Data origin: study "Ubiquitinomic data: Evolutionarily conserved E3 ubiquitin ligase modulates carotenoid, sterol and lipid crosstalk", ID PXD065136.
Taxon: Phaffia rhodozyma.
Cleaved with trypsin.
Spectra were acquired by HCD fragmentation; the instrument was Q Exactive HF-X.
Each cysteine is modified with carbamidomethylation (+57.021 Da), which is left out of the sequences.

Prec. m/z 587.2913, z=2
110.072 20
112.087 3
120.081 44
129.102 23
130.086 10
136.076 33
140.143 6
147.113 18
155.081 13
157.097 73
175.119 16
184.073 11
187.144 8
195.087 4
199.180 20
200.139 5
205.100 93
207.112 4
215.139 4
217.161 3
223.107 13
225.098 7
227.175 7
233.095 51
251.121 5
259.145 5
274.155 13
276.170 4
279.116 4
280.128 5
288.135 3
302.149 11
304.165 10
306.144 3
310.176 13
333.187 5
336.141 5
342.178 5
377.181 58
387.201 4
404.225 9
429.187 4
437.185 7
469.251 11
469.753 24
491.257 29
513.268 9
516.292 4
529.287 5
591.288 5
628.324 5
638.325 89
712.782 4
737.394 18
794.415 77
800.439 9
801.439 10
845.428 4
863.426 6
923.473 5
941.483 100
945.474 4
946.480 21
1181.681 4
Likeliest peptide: TMFGVFSAASR
Est. probability: 0.99
Not ruled out: -
Elemental formula: C52H80N14O15S; Mass error: +2.7 ppm; Explained intensity: 66%; Bonds covered: 8 of 10; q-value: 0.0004; From protein: Guanine nucleotide exchange factor (A0A0F7SE79); Location: 1497-1507; Species: Phaffia rhodozyma; Neutral mass: 1172.568 Da; Residues the ladder does not order: T1-M2, A9-S10
Matched peaks:
y(1)	175.119
y(3)	333.187
y(4)	404.225
y(5)	491.257
y(6)	638.325
y(7)	737.394
y(8)	794.415
y(9)	941.483
b(2)	233.095
b(4)	437.185
y(4)-NH3	387.201
y(9)-H2O	923.473
a(2)	205.100
int GV-CO	129.102
int GV	157.097
int MF-CO	251.121
int MF	279.116
int FSA-H2O	288.135
int FGV	304.165
int FSA	306.144
int FSAA	377.181
immonium R-NH3	112.087
immonium F	120.081